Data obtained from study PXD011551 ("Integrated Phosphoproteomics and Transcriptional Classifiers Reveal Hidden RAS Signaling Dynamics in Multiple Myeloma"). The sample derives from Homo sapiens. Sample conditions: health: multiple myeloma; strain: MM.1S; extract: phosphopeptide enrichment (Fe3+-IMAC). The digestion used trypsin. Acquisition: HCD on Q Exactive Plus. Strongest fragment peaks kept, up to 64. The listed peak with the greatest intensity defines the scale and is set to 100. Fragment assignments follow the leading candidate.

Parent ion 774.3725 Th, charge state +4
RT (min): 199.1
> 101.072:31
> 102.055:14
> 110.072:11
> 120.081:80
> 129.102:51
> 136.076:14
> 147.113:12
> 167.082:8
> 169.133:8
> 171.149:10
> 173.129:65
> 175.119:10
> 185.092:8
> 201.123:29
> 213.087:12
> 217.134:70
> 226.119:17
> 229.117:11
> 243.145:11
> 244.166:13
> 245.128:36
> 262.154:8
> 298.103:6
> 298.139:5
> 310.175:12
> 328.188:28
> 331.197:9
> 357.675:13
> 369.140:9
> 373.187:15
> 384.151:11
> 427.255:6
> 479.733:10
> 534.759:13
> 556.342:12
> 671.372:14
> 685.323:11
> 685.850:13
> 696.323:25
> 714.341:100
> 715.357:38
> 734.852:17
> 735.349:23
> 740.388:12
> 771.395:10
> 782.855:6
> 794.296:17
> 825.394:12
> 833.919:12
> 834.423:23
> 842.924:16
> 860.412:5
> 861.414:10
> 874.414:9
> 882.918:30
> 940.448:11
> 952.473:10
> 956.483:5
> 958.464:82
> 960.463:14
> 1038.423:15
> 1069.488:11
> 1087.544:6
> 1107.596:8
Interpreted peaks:
101.072 → Imm-Q
120.081 → Imm-F
129.102 → y1-H2O
147.113 → y1
167.082 → int SP-H2O
173.129 → a2
185.092 → int SP
201.123 → b2
213.087 → int PD
217.134 → int PF-CO
226.119 → int QP
229.117 → int LD
243.145 → int NK
244.166 → y2
245.128 → int PF
298.139 → b3-NH3
331.197 → y3
357.675 → y7^2
373.187 → int PFQ
384.151 → int PGND
479.733 → y9^2
534.759 → y10-H2O^2
556.342 → b5
671.372 → b6
696.323 → y7-H2O
714.341 → y7
740.388 → b7-H3PO4
825.394 → b14^2
833.919 → b15-H3PO4^2
834.423 → b15-H3PO4^2 13C
861.414 → y8
882.918 → b15^2
940.448 → y9-H2O
952.473 → b9-H3PO4
958.464 → y9
1069.488 → y10-NH3
Putative IDs:
  SINKLDS[Phospho]PDPFKLNDPFQPFPGNDSPK	99%
Monoisotopic mass: 3093.4485 Da; Protein: Epidermal growth factor receptor substrate 15 (EPS15, P42566); Position in protein: 790-816; Species: Homo sapiens